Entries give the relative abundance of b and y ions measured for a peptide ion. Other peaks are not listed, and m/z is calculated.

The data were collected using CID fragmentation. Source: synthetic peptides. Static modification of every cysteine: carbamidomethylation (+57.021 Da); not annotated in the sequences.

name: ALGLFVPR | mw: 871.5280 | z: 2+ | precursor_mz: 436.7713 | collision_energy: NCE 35
mass | Rel. Int. [%] | assignment
175.119 | 1 | y1
185.128 | 23 | b2
242.150 | 12 | b3
272.172 | 13 | y2
344.711 | 4 | y6++
355.234 | 42 | b4
371.240 | 26 | y3
401.253 | 5 | y7++
502.302 | 18 | b5
518.309 | 100 | y4
601.371 | 12 | b6
631.393 | 6 | y5
688.414 | 85 | y6
$$$$

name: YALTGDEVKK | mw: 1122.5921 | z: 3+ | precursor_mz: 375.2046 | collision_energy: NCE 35
mass | Rel. Int. [%] | assignment
147.113 | 2 | y1
187.642 | 2 | y3++
235.108 | 19 | b2
252.163 | 2 | y4++
338.187 | 5 | y6++
348.192 | 2 | b3
388.711 | 17 | y7++
445.253 | 100 | y8++
480.772 | 33 | y9++
503.319 | 1 | y4
675.367 | 4 | y6
776.415 | 2 | y7
$$$$

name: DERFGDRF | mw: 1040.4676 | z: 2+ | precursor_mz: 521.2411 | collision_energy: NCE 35
mass | Rel. Int. [%] | assignment
322.187 | 10 | y2
399.206 | 14 | y6++
401.178 | 1 | b3
438.702 | 5 | b7++
463.728 | 100 | y7++
494.236 | 2 | y4
605.268 | 3 | b5
641.304 | 3 | y5
720.295 | 8 | b6
$$$$

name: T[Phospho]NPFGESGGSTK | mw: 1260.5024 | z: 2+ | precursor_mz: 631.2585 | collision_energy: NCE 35
mass | Rel. Int. [%] | assignment
248.160 | 26 | y2
268.637 | 1 | y6++
296.064 | 33 | b2
335.193 | 68 | y3
361.669 | 3 | y8++
392.214 | 83 | y4
393.117 | 5 | b3
449.235 | 42 | y5
483.730 | 79 | y10++
536.267 | 67 | y6
540.185 | 7 | b4
540.751 | 7 | y11++
665.310 | 24 | y7
722.332 | 34 | y8
726.249 | 15 | b6
813.281 | 7 | b7
869.400 | 33 | y9
870.303 | 15 | b8
966.453 | 100 | y10
1014.356 | 3 | b10
1080.496 | 2 | y11
1115.404 | 1 | b11
$$$$

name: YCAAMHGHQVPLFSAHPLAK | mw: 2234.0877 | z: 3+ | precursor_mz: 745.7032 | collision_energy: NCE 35
mass | Rel. Int. [%] | assignment
324.101 | 4 | b2
395.138 | 3 | b3
428.287 | 12 | y4
435.745 | 2 | y8++
464.681 | 2 | b8++
466.175 | 2 | b4
528.711 | 27 | b9++
540.814 | 69 | y10++
565.346 | 10 | y5
578.245 | 100 | b10++
590.348 | 4 | y11++
597.216 | 2 | b5
626.771 | 10 | b11++
636.383 | 8 | y6
654.377 | 4 | y12++
683.313 | 20 | b12++
722.907 | 3 | y13++
723.415 | 21 | y7
734.275 | 11 | b6
751.417 | 1 | y14++
756.847 | 6 | b13++
791.296 | 3 | b7
800.363 | 5 | b14++
819.947 | 12 | y15++
835.882 | 7 | b15++
870.483 | 28 | y8
885.467 | 8 | y16++
904.411 | 18 | b16++
920.986 | 12 | y17++
928.355 | 7 | b8
952.938 | 4 | b17++
956.504 | 34 | y18++
983.567 | 6 | y9
1009.480 | 10 | b18++
1036.520 | 2 | y19++
1044.998 | 8 | b19++
1056.414 | 4 | b9
1080.620 | 83 | y10
1155.482 | 35 | b10
1179.688 | 4 | y11
$$$$

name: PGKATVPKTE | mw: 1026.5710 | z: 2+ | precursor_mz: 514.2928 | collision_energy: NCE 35
mass | Rel. Int. [%] | assignment
249.108 | 17 | y2
283.176 | 34 | b3
354.214 | 29 | b4
373.208 | 2 | y7++
377.203 | 1 | y3
390.242 | 19 | b8++
437.256 | 12 | y8++
440.766 | 36 | b9++
455.261 | 14 | b5
465.766 | 10 | y9++
474.256 | 100 | y4
554.330 | 87 | b6
573.324 | 22 | y5
651.382 | 1 | b7
674.372 | 28 | y6
745.409 | 38 | y7
779.477 | 36 | b8
873.504 | 1 | y8
880.525 | 4 | b9
930.525 | 1 | y9
$$$$

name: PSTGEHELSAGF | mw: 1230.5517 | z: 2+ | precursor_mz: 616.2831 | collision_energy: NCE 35
mass | Rel. Int. [%] | assignment
185.092 | 4 | b2
223.108 | 60 | y2
286.140 | 6 | b3
294.145 | 19 | y3
305.135 | 1 | b6++
343.161 | 3 | b4
369.656 | 9 | b7++
381.177 | 31 | y4
426.198 | 28 | b8++
445.206 | 8 | y8++
469.714 | 18 | b9++
472.204 | 13 | b5
473.717 | 16 | y9++
494.261 | 23 | y5
505.233 | 39 | b10++
524.241 | 8 | y10++
533.744 | 62 | b11++
567.757 | 26 | y11++
609.263 | 9 | b6
623.304 | 5 | y6
738.305 | 25 | b7
760.362 | 19 | y7
851.389 | 100 | b8
889.405 | 7 | y8
938.421 | 53 | b9
946.427 | 14 | y9
1009.458 | 66 | b10
1047.474 | 16 | y10
1066.480 | 34 | b11
1134.506 | 8 | y11
$$$$